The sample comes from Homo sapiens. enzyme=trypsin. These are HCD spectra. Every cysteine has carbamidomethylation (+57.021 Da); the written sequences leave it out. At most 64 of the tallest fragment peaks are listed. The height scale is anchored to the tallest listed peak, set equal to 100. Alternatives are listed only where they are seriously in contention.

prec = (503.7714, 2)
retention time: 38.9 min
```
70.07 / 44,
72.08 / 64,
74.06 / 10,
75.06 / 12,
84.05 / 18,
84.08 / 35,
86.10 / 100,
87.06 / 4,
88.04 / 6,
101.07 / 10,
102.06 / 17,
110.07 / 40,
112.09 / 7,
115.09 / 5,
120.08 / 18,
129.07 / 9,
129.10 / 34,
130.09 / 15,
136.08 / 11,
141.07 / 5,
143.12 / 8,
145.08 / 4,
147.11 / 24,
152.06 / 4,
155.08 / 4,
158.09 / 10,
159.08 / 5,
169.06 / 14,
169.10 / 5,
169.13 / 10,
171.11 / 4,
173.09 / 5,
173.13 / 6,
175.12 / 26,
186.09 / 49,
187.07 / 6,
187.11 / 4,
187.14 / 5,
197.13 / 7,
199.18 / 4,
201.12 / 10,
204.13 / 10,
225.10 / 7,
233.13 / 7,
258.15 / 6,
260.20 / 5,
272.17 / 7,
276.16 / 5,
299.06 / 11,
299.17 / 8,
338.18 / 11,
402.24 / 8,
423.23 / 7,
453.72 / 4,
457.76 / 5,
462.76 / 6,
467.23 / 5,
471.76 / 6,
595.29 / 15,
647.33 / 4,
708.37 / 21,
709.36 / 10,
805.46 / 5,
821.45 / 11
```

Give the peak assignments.
175.12	y1
338.18	y2
467.23	y3
595.29	y4
708.37	y5
821.45	y6
186.09	b2
299.17	b3
169.06	b2-17
158.09	a2
84.05	Imm-E-18
86.10	Imm-L/I
101.07	Imm-Q
102.06	Imm-E
112.09	Imm-R-17
136.08	Imm-Y

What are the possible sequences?
  GQILQEYR (99%)

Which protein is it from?
RNA polymerase II elongation factor ELL (ELL, P55199), residues 572 to 579.

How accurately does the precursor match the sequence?
Taking 503.7694 as the calculated m/z, the error equals +3.9 ppm.